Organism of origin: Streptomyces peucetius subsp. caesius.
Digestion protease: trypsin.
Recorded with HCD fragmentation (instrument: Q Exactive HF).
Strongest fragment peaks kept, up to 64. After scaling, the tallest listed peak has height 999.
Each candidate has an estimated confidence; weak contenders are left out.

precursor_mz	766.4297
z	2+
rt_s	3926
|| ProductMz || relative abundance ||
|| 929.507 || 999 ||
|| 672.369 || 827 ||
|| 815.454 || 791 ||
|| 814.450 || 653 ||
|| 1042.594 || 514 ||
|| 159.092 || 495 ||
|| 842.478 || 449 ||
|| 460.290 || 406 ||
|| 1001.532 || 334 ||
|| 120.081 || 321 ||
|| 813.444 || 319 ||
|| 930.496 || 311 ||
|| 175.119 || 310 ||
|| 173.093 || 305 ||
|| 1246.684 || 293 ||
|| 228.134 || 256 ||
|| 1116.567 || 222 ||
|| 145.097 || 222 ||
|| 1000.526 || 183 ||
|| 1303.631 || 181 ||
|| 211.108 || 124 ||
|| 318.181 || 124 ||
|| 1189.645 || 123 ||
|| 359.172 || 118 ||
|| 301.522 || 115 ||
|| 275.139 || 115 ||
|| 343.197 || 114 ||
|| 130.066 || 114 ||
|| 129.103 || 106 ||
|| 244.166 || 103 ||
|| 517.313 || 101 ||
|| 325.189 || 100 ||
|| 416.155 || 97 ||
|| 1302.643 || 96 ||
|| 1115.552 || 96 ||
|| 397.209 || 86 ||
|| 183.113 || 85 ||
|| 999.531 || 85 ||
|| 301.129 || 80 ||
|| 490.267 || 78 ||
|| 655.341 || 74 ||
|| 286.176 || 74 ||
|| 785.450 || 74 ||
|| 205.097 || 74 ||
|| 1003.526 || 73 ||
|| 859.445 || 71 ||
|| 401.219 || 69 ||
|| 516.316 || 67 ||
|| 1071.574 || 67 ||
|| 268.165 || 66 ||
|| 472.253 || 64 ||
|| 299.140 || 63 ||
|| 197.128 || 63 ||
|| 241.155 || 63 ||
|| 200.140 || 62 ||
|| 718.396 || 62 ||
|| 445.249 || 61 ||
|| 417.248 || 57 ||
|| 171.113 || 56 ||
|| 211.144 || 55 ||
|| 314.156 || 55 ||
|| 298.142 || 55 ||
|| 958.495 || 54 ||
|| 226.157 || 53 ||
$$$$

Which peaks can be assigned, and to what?
175.119  y(1)+
460.290  y(4)+
672.369  y(6)+
785.450  y(7)+
842.478  y(8)+
929.507  y(9)+
1042.594  y(10)+
1246.684  y(12)+
173.093  b(2)+
286.176  b(3)+
343.197  b(4)+
490.267  b(5)+
655.341  y(6)-NH3+
268.165  b(3)-H2O+
325.189  b(4)-H2O+
472.253  b(5)-H2O+
145.097  a(2)+
171.113  internal LG
205.097  internal GF
211.144  internal IP
318.181  internal LGF
397.209  internal IPDA
120.081  imm. F

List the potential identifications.
TALGFLSGIPDALTR
ID confidence: 99%
Next best: nothing close